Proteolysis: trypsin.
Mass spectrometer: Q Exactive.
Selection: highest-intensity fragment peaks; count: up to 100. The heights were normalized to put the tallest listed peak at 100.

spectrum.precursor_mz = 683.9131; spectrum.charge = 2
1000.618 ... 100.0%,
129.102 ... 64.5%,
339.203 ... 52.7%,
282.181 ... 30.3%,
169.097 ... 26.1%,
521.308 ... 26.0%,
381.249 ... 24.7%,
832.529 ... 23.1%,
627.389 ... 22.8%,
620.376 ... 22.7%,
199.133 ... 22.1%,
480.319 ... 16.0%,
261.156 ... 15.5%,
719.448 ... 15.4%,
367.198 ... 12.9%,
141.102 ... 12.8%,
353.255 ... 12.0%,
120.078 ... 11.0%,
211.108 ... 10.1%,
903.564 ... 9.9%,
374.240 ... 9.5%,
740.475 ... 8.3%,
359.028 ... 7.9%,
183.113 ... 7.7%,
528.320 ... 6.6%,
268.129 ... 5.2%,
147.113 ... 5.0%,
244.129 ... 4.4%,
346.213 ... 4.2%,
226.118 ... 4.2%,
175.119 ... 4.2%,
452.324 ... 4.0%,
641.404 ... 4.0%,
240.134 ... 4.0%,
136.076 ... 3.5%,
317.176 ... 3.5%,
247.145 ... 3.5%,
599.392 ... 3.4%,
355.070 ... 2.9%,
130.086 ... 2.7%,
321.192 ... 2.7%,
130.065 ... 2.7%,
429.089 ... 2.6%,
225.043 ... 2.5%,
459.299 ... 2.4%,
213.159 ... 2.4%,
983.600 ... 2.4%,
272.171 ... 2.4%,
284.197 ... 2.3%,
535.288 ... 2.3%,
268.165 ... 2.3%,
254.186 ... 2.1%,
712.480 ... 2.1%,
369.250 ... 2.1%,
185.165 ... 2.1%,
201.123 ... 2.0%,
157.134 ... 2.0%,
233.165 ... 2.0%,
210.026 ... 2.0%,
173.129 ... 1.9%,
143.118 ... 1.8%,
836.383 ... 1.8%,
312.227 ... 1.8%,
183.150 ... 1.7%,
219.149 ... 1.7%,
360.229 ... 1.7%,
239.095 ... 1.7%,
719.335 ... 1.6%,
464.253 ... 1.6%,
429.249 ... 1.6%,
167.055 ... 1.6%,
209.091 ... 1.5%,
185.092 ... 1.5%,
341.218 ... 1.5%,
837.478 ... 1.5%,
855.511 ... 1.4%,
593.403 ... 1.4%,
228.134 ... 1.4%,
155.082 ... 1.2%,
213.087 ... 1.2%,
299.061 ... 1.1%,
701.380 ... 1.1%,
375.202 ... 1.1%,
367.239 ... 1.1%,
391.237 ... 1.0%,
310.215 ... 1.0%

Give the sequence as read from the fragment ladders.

The precursor, m/z 683.9131 with charge state 2+, has neutral mass 1365.812 Da.

The y series is read from the C-terminus and starts from water plus a proton (19.018):
y1 147.113: +128.095 = K
y2 261.156: +114.043 = N
y3 374.240: +113.084 = L/I
y4 521.308: +147.068 = F
y5 620.376: +99.068 = V
y6 719.448: +99.072 = V
y7 832.529: +113.081 = L/I
y8 903.564: +71.035 = A
y9 1000.618: +97.054 = P
Gap between the last y ion and the whole peptide (MH+): 366.20 = a gap that this step does not resolve

b ladder, read from the N-terminal end, beginning with a proton (1.007):
b? 211.108: +210.101 = a gap that this step does not resolve
b? 268.129: +57.021 = G
b? 367.198: +99.069 = V
b? 464.253: +97.055 = P
b? 535.288: +71.035 = A

Partial sequence: (210.101 Da)GVPALVVFLNK. L is written for L/I.

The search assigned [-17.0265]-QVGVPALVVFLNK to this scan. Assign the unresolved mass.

[-17.0265]-QV weighs 210.100, for the gap of 210.101.
Total: 1365.802 Da calculated, 1365.812 Da from the precursor.

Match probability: 99%
Fragment assignments: 129.10 -> y1-H2O | 130.09 -> y1-NH3 | 141.10 -> internal PA-CO | 147.11 -> y1 | 169.10 -> internal PA | 183.11 -> a2 | 185.17 -> internal LV-CO | 211.11 -> b2 | 213.16 -> internal LV | 219.15 -> internal VF-CO | 228.13 -> internal LN | 240.13 -> a3 | 244.13 -> y2-NH3 | 247.15 -> internal VF | 261.16 -> y2 | 268.13 -> b3 | 268.17 -> internal VPA | 282.18 -> internal PAL | 284.20 -> internal ALV | 312.23 -> internal LVV | 339.20 -> a4 | 346.21 -> internal VVF | 360.23 -> y6++ | 367.20 -> b4 | 374.24 -> y3 | 375.20 -> internal FLN | 381.25 -> internal VPAL | 459.30 -> internal LVVF | 464.25 -> b5 | 480.32 -> internal PALVV | 521.31 -> y4 | 535.29 -> b6 | 620.38 -> y5 | 627.39 -> internal PALVVF | 719.45 -> y6 | 832.53 -> y7 | 903.56 -> y8 | 983.60 -> y9-NH3 | 1000.62 -> y9